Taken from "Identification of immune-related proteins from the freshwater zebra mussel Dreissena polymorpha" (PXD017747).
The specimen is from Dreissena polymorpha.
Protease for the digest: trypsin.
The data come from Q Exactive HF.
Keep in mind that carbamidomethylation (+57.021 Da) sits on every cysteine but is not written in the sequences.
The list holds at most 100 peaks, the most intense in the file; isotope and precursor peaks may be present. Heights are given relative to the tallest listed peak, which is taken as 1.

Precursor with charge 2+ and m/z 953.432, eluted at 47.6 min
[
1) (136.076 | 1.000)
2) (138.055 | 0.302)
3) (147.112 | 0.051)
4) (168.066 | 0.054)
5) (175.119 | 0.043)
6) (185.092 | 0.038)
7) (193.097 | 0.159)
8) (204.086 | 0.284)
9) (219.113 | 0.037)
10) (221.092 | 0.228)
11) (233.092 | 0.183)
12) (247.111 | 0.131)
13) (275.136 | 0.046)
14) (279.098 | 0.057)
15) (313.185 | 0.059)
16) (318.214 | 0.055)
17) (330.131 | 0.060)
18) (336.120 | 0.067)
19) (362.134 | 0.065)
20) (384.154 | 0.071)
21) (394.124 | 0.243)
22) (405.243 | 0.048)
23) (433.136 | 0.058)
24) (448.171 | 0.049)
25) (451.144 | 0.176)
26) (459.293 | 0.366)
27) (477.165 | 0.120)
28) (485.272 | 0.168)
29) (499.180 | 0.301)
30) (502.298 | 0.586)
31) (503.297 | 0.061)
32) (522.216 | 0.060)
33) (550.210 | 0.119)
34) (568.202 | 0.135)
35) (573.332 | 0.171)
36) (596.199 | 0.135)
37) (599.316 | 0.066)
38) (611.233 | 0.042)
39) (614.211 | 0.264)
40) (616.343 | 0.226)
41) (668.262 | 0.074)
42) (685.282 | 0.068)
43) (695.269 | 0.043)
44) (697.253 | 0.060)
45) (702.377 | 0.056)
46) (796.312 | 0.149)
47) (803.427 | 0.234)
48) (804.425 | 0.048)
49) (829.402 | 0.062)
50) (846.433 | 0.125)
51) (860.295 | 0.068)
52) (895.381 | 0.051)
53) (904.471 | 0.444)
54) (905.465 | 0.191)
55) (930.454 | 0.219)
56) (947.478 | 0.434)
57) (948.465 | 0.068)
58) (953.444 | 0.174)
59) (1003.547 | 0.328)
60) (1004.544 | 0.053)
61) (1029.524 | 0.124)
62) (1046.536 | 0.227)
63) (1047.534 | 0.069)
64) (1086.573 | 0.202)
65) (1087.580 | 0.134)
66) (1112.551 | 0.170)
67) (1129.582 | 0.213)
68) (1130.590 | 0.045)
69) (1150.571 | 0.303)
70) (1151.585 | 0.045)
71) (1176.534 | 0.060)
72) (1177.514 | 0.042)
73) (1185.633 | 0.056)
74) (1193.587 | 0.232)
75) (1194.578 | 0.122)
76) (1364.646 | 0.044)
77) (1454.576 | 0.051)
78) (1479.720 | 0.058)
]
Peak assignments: 136.076 = imm(Y) | 502.298 = y(4) | 947.478 = y(8) | 499.180 = b(4) | 614.211 = b(5) | 394.124 = int(YDD) | 1193.587 = y(10) | 221.092 = b(2) | 1046.536 = y(9) | 616.343 = y(5) | 930.454 = y(8)-NH3 | 1129.582 = y(10)-CH4SO | 451.144 = int(GYDD) | 485.272 = y(4)-NH3 | 193.097 = a(2) | 796.312 = b(7)-CH4SO | 596.199 = b(5)-H2O | 247.111 = int(VM[Oxidation]) | 846.433 = y(7) | 1029.524 = y(9)-NH3 | 477.165 = int(DDVM[Oxidation]) | 384.154 = b(3) | 1047.534 = y(9) M+1 | 336.120 = int(GYD) | 599.316 = y(5)-NH3 | 829.402 = y(7)-NH3 | 503.297 = y(4) M+1 | 330.131 = int(DDV) | 279.098 = int(YD) | 318.214 = y(2) | 895.381 = b(8)-CH4SO | 147.112 = y(1) | 405.243 = y(3) | 1130.590 = y(10)-CH4SO M+1 | 695.269 = b(6)-H2O | 185.092 = int(PS)
Suggested sequence: YGYDDVM[Oxidation]VTTENPSK[Carbamyl]K
Reliability: probable, 90%
Elemental formula: C81H124N20O31S; Monoisotopic mass: 1904.8462 Da; Neutral mass: 1904.849 Da; Order not shown by the fragments: Y1-G2, T10-E11